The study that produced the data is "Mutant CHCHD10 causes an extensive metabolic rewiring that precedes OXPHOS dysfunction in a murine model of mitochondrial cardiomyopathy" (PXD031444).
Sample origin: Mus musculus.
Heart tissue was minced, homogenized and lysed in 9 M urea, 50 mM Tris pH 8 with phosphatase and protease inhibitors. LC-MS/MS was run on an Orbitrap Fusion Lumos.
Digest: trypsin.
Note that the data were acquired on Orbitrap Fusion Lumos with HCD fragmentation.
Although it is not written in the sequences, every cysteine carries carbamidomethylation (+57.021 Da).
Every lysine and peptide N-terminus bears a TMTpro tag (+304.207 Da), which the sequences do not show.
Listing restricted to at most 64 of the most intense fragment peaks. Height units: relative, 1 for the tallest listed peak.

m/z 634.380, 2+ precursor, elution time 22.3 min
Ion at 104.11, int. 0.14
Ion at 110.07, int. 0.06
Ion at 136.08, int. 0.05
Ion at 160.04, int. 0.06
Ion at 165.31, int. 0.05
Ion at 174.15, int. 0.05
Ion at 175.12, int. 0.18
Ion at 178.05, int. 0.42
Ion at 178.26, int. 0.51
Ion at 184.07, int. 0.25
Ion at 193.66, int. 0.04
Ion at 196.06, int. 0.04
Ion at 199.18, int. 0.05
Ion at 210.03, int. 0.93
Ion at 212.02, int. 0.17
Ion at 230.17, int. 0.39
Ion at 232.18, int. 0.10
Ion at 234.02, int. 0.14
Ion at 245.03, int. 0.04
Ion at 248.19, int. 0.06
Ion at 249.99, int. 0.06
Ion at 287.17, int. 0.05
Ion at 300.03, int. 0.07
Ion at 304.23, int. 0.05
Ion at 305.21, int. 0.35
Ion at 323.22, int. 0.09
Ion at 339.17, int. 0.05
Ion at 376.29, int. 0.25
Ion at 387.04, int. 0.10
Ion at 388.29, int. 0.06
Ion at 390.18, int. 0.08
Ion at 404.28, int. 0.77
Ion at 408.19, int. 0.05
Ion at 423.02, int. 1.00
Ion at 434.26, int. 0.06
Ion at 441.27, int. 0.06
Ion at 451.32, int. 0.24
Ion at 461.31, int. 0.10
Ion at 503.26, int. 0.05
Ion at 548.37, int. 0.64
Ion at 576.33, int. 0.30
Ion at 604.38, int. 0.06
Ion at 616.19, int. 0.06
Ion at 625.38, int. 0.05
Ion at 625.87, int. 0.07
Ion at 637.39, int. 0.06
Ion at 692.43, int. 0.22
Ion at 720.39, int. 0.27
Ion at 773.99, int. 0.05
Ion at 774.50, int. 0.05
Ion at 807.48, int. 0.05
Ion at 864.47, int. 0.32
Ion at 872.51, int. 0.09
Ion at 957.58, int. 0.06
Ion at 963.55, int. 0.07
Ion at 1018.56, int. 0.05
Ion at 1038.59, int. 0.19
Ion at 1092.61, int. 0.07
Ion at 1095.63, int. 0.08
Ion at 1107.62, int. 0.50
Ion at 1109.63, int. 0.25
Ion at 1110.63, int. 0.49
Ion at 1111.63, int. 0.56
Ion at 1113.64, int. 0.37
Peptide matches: {"VGDGSPK": "strong"}
Mods: only the fixed ones
Chemical formula: C43[13C]14H96N10[15N]4O17
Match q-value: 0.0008
Ion assignments: [(404.28, "b1"), (548.37, "y2"), (305.21, "cleaved tag"), (864.47, "y6"), (576.33, "b3"), (720.39, "b5"), (376.29, "a1"), (451.32, "y1"), (692.43, "y4"), (461.31, "b2"), (625.87, "parent-NH3++")]